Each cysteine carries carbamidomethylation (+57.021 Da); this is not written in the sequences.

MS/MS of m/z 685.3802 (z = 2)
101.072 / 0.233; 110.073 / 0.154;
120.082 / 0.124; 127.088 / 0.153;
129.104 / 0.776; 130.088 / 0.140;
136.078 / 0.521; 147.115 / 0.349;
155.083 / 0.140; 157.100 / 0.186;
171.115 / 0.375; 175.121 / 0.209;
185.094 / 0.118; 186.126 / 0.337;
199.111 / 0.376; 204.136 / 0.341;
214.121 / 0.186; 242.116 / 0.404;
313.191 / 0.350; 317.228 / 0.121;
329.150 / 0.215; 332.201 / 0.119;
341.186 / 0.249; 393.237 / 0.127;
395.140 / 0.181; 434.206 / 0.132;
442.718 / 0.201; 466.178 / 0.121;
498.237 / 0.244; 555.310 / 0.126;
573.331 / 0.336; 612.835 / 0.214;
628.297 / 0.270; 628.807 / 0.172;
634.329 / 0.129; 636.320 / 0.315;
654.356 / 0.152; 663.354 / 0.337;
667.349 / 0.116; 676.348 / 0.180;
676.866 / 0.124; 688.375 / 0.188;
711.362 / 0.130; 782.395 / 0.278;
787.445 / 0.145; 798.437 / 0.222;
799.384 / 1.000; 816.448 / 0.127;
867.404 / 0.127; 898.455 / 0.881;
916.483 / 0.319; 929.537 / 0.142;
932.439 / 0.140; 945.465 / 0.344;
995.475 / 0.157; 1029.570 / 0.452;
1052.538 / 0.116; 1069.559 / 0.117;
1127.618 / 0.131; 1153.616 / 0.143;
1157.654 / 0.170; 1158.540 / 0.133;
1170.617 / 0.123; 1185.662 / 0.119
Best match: SPGVIEVQEVQGK, confident
Theoretical neutral mass: 1368.7249 Da; Mass error: +15.3 ppm; Matched intensity: 33%; Bonds covered: 9 of 12; Protein: DNA-directed RNA polymerases I and III subunit RPAC1 (POLR1C, O15160); Organism: Homo sapiens; Precursor neutral mass: 1368.746 Da
Peak assignments:
m/z 147.115: y1
m/z 204.136: y2
m/z 332.201: y3
m/z 688.375: y6
m/z 787.445: y7
m/z 916.483: y8
m/z 1029.570: y9
m/z 1185.662: y11
m/z 185.094: b2
m/z 242.116: b3
m/z 341.186: b4
m/z 129.104: y1-H2O
m/z 130.088: y1-NH3
m/z 186.126: y2-H2O
m/z 157.100: a2
m/z 214.121: a3
m/z 313.191: a4
m/z 676.866: prec-NH3^2
m/z 101.072: Imm-Q

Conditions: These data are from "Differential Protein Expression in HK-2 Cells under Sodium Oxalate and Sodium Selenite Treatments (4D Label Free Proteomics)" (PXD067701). Species: Homo sapiens. Experimental condition: strain: HK-2; material: cells; treatment: sodium oxalate. Digestion: trypsin. Measured on Q Exactive (HCD).